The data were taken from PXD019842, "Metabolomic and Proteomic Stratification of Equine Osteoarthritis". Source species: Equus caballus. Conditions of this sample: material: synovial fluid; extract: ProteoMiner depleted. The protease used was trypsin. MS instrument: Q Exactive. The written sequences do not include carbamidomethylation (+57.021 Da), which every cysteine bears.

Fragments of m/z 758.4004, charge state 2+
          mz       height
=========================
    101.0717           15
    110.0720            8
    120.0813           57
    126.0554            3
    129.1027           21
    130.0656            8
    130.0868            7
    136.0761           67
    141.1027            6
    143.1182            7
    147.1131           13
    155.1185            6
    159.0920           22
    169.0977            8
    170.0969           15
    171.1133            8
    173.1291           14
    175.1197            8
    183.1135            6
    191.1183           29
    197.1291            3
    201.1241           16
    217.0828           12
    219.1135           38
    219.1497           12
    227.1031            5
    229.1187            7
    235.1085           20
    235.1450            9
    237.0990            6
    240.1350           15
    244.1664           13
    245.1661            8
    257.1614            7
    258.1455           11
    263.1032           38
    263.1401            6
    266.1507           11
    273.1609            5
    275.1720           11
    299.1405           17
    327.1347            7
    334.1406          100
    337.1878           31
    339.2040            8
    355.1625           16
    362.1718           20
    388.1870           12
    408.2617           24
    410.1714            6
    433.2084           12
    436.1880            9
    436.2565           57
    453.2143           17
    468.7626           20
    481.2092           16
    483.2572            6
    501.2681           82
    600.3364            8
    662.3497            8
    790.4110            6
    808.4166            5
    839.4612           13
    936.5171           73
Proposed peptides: {"AFDFVPPAAVPEQK": "high, 99%"}
Calculated monoisotopic mass: 1514.7769 Da
Error: +6.1 ppm
Backbone bonds with an ion: 9 of 13
What each peak is: [(101.07, "immonium Q"), (120.08, "immonium F"), (129.10, "y1-H2O+"), (130.09, "y1-NH3+"), (141.10, "internal-PA-CO"), (143.12, "internal-AV-CO"), (147.11, "y1+"), (169.10, "internal-PA"), (171.11, "internal-AV"), (191.12, "a2+"), (197.13, "internal-VP"), (219.11, "b2+"), (227.10, "internal-PE"), (235.11, "internal-FD-CO"), (240.14, "internal-PAA"), (257.16, "y2-H2O+"), (258.15, "y2-NH3+"), (263.10, "internal-FD"), (266.15, "internal-PPA"), (275.17, "y2+"), (334.14, "b3+"), (337.19, "internal-PPAA"), (339.20, "internal-PAAV"), (355.16, "internal-PEQ"), (362.17, "internal-DFV"), (410.17, "internal-FDF"), (436.26, "internal-PPAAV"), (453.21, "a4+"), (468.76, "y9++"), (481.21, "b4+"), (483.26, "y4-H2O+"), (501.27, "y4+"), (600.34, "y5+"), (839.46, "y8+"), (936.52, "y9+")]